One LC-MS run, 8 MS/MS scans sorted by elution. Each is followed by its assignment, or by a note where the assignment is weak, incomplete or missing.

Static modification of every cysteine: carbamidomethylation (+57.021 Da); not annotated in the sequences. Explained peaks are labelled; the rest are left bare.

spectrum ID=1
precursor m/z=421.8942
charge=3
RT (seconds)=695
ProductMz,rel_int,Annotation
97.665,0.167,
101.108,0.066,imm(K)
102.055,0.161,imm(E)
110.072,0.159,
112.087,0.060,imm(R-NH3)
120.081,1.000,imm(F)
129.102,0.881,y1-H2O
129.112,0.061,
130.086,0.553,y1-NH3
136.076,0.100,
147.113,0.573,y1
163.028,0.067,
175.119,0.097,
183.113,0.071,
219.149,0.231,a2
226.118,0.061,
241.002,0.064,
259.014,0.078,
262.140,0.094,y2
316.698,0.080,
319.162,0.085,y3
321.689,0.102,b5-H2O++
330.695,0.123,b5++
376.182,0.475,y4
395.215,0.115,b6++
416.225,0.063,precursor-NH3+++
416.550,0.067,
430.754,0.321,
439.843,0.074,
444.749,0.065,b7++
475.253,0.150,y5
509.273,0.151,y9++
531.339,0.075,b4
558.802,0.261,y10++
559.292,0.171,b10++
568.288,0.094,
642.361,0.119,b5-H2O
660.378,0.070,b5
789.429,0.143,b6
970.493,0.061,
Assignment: FVRKEEVGGDK, probability 0.99
PTMs: none; Formula: C55H90N16O18; Monoisotopic mass: 1262.6619 Da; Explained intensity: 78%; Backbone bonds with an ion: 9 of 10; Precursor neutral mass: 1262.661 Da; Order not fixed by the main ion series: R3-K4

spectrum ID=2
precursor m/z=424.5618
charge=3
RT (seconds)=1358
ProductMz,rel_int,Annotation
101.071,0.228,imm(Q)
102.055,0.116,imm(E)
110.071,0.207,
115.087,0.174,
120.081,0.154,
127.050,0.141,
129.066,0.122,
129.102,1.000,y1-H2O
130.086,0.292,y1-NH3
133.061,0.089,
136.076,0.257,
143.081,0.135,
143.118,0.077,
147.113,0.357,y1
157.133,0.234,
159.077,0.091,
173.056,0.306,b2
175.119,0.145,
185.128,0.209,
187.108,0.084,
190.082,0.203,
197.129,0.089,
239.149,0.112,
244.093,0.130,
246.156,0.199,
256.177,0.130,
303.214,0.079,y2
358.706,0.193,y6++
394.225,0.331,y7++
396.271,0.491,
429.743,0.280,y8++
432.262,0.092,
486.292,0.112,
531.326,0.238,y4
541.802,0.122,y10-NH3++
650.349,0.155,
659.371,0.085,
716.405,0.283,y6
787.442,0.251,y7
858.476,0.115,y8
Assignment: GDQLAAGQVERK, probability 0.99
PTMs: none; Formula: C52H90N18O19; Monoisotopic mass: 1270.6630 Da; Explained intensity: 52%; Backbone bonds with an ion: 7 of 11; Precursor neutral mass: 1270.664 Da; Order not fixed by the main ion series: G1-D2, Q3-L4, G7-Q8, V9-E10

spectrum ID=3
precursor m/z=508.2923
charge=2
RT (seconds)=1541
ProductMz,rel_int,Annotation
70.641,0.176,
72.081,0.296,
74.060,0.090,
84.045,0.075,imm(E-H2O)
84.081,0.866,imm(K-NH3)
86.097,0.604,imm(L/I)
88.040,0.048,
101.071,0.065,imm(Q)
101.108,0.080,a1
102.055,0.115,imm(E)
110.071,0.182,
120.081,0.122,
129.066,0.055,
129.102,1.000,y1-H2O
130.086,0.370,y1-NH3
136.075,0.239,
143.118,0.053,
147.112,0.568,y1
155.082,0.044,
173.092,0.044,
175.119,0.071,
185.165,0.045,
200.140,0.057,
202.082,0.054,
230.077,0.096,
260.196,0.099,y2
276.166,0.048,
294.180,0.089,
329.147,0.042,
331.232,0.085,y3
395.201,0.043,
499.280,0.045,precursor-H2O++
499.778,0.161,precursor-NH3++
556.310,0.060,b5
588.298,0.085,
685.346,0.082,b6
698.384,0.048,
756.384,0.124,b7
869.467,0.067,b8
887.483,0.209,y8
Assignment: KGQEIEALK, probability 0.99
PTMs: none; Formula: C44H78N12O15; Monoisotopic mass: 1014.5710 Da; Explained intensity: 70%; Backbone bonds with an ion: 5 of 8; Precursor neutral mass: 1014.570 Da; Order not fixed by the main ion series: G2-I5

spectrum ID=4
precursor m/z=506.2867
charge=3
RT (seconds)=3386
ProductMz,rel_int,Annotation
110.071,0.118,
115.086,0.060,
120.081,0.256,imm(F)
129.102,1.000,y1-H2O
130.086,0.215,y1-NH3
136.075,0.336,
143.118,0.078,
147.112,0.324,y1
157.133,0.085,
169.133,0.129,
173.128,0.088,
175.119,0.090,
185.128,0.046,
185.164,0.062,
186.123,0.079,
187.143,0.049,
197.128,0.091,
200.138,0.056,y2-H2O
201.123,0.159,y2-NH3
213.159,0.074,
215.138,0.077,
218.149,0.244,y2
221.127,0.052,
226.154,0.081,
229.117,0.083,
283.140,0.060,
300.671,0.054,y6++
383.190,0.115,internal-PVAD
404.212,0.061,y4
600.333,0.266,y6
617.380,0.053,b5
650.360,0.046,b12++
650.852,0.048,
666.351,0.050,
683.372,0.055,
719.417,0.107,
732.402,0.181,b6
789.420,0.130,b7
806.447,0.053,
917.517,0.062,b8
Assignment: FRVTLDGKPVADAK, probability 0.99
PTMs: none; Formula: C68H113N19O20; Monoisotopic mass: 1515.8409 Da; Explained intensity: 61%; Backbone bonds with an ion: 7 of 13; Precursor neutral mass: 1515.838 Da; Order not fixed by the main ion series: F1-L5, P9-V10, A11-D12

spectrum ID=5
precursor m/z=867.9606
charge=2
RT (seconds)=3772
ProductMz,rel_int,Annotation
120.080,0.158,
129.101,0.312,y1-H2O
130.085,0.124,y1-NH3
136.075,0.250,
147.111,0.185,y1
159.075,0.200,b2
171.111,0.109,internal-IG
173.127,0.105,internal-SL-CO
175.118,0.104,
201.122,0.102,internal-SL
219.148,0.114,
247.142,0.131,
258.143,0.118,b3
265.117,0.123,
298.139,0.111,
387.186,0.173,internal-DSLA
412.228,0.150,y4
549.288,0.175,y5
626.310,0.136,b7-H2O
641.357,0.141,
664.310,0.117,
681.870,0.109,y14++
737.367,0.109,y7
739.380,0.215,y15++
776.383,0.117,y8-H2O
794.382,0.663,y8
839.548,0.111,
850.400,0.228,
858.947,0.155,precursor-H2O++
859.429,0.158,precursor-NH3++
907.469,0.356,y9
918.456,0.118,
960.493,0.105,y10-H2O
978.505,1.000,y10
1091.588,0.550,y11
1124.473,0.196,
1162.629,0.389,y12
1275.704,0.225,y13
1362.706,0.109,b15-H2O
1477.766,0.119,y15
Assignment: TGVDSLAIAIGTSHGAHK, probability 0.99
PTMs: none; Formula: C74H123N23O25; Monoisotopic mass: 1733.9060 Da; Explained intensity: 77%; Backbone bonds with an ion: 13 of 17; Precursor neutral mass: 1733.907 Da; Order not fixed by the main ion series: T1-G2, T12-S13, G15-H17

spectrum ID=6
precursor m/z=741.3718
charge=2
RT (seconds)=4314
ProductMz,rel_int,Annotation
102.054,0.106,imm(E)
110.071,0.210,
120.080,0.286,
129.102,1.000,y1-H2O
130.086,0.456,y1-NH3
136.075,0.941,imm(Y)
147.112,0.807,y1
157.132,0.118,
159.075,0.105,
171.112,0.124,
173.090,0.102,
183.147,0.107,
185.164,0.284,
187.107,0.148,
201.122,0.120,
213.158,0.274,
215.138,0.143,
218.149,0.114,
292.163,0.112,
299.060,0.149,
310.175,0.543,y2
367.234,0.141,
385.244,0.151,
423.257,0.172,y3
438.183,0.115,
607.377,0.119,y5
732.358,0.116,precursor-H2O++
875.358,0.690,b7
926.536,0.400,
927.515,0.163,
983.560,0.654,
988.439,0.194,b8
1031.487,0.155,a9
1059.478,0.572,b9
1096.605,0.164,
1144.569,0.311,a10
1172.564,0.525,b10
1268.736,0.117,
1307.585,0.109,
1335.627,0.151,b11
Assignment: TQTWENDIALYK, probability 0.75
Precursor neutral mass: 1480.729 Da

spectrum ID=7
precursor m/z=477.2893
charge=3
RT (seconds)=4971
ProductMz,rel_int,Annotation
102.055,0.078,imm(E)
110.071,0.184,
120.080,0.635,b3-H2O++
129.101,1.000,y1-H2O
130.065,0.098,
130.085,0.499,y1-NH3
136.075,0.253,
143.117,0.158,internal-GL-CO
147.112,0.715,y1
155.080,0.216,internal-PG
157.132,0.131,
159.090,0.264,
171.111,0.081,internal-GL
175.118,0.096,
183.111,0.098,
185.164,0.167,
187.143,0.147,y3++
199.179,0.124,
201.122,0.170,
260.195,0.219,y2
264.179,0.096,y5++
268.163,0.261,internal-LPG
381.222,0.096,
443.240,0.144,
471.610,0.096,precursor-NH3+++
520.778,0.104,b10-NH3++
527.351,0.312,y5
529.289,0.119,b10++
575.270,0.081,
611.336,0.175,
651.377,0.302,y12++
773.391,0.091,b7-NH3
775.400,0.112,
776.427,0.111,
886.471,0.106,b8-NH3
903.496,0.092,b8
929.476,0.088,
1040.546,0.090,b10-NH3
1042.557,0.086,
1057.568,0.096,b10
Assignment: KGAREFTLPGLLK, probability 0.90
PTMs: none; Formula: C66H112N18O17; Monoisotopic mass: 1428.8453 Da; Explained intensity: 69%; Backbone bonds with an ion: 5 of 12; Precursor neutral mass: 1428.846 Da; Order not fixed by the main ion series: G2-L8, P9-G10

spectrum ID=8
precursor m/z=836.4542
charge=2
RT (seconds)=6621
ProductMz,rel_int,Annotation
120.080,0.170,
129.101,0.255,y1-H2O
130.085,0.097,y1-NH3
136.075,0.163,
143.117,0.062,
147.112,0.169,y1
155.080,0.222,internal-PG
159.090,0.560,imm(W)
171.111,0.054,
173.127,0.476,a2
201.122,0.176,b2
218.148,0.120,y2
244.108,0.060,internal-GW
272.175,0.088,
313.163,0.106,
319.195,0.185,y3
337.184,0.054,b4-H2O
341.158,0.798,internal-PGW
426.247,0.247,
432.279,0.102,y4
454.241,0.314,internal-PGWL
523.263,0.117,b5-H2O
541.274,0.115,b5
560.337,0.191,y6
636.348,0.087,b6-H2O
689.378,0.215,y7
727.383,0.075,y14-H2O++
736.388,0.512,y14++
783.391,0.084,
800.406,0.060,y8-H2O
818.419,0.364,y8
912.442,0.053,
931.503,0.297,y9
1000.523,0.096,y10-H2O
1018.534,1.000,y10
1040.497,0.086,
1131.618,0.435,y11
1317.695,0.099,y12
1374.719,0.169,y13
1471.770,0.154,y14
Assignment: TVPGWLSLEEGALTAK, probability 0.99
PTMs: none; Formula: C76H122N18O24; Monoisotopic mass: 1670.8879 Da; Explained intensity: 87%; Backbone bonds with an ion: 13 of 15; Precursor neutral mass: 1670.894 Da; Order not fixed by the main ion series: T1-V2, G11-A12

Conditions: Enzyme: trypsin. MS2 spectra: HCD, acquired on Q Exactive Plus.